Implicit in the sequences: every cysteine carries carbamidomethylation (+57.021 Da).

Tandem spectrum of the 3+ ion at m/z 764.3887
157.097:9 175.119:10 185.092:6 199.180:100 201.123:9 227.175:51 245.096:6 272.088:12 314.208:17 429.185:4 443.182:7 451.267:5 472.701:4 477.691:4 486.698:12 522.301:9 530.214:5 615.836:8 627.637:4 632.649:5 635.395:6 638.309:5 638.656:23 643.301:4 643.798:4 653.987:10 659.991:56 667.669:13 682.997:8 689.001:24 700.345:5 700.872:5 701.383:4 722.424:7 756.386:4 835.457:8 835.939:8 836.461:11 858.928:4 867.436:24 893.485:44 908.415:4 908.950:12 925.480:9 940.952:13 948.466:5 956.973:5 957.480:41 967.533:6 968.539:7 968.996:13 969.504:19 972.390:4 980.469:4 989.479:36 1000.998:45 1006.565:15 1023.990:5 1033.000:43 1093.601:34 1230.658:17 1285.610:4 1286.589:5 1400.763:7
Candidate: IISPM(ox)GM(ox)EGLHSIGNSLAYLR (0.99)
Molecular formula: C99H163N27O31S2; Calculated monoisotopic mass: 2290.1450 Da; Precursor error: -0.3 ppm; Backbone bonds with an ion: 15 of 20; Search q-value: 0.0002; Source protein: Dipeptidase (AO090023000428, Q2UHJ0); Residues: 118-138; Taxon: Aspergillus oryzae; Measured neutral mass: 2290.144 Da; Order not shown by the fragments: G6-E8, G9-L10, Y19-L20
Assignments:
157.097 9 SP-CO internal
175.119 10 y1
185.092 6 SP internal
199.180 100 a2
201.123 9 IS internal
227.175 51 b2
245.096 6 PM(ox) internal
272.088 12 ?
314.208 17 b3
429.185 4 ?
443.182 7 ?
451.267 5 y3
472.701 4 ?
477.691 4 ?
486.698 12 ?
522.301 9 y4
530.214 5 ?
615.836 8 y11²⁺
627.637 4 ?
632.649 5 ?
635.395 6 y5
638.309 5 ?
638.656 23 ?
643.301 4 b12²⁺
643.798 4 b12²⁺ isotope
653.987 10 ?
659.991 56 y18³⁺
667.669 13 ?
682.997 8 ?
689.001 24 y19³⁺
700.345 5 ?
700.872 5 ?
701.383 4 ?
722.424 7 y6
756.386 4 ?
835.457 8 ?
835.939 8 ?
836.461 11 y7
858.928 4 y16-NH3²⁺
867.436 24 y16²⁺
893.485 44 y8
908.415 4 ?
908.950 12 y17-CH4SO²⁺
925.480 9 ?
940.952 13 y17²⁺
948.466 5 ?
956.973 5 ?
957.480 41 y18-CH4SO²⁺
967.533 6 ?
968.539 7 ?
968.996 13 ?
969.504 19 ?
972.390 4 ?
980.469 4 y18-H2O²⁺
989.479 36 y18²⁺
1000.998 45 y19-CH4SO²⁺
1006.565 15 y9
1023.990 5 y19-H2O²⁺
1033.000 43 y19²⁺
1093.601 34 y10
1230.658 17 y11
1285.610 4 ?
1286.589 5 ?
1400.763 7 y13

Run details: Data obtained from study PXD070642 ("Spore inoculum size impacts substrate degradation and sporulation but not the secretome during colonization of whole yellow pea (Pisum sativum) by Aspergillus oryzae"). The study's record names Lathyrus oleraceus and Aspergillus oryzae RIB40. Aqueous extracts of colonized peas; SDC lysis, TCEP/CAA reduction-alkylation, Lys-C/trypsin digestion, C18 cleanup; nanoLC C18 85 min gradient, Orbitrap Exploris 480 DDA HCD, technical triplicates. Experimental condition: material: aqueous extract of colonized pea; time: 7 days; medium: whole yellow pea (solid-state fermentation). Digested with trypsin. Measured on Orbitrap Exploris 480.